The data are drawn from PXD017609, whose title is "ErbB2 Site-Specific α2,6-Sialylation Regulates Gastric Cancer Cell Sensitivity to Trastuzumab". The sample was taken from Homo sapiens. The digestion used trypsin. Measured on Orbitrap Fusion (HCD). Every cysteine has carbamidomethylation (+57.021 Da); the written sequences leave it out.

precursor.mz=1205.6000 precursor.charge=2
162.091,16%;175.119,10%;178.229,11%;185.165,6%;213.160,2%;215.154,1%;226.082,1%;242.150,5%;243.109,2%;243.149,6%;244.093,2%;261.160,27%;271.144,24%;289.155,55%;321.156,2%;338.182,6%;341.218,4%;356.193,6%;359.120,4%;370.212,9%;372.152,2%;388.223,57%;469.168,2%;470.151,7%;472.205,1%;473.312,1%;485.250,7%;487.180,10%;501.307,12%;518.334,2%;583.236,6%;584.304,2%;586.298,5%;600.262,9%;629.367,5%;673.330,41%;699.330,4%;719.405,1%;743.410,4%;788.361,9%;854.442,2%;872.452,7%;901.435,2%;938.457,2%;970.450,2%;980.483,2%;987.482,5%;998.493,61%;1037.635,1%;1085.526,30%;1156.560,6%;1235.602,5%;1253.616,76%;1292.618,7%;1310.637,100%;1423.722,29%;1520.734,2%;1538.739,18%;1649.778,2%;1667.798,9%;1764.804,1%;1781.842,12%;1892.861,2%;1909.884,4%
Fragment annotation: 175.119: y1 | 338.182: y2 | 485.250: y3 | 586.298: y4 | 673.330: y5 | 788.361: y6 | 901.435: y7 | 998.493: y8 | 1085.526: y9 | 1156.560: y10 | 1253.616: y11 | 1310.637: y12 | 1423.722: y13 | 1538.739: y14 | 1667.798: y15 | 1781.842: y16 | 1909.884: y17 | 289.155: b2 | 388.223: b3 | 501.307: b4 | 629.367: b5 | 743.410: b6 | 872.452: b7 | 987.482: b8 | 321.156: y2-NH3 | 980.483: y8-H2O | 1235.602: y11-H2O | 1292.618: y12-H2O | 1520.734: y14-H2O | 1649.778: y15-H2O | 1764.804: y16-NH3 | 1892.861: y17-NH3 | 271.144: b2-H2O | 370.212: b3-H2O | 854.442: b7-H2O | 970.450: b8-NH3 | 162.091: a1 | 261.160: a2 | 473.312: a4 | 185.165: int(VI-CO) | 213.160: int(VI) | 226.082: int(NE-H2O) | 242.150: int(IQ) | 243.109: int(QN) | 244.093: int(NE) | 341.218: int(VIQ) | 356.193: int(IQN) | 359.120: int(NED) | 372.152: int(QNE) | 472.205: int(NEDL) | 487.180: int(QNED)
Suggested sequence: (ac)-FVVIQNEDLGPASPLDSTFYR
Estimated probability: 85%
Mods: acetylation on the N-terminus
Molecular formula: C110H164N26O35
Explained intensity: 93%
Species: Homo sapiens
Precursor neutral mass: 2409.185 Da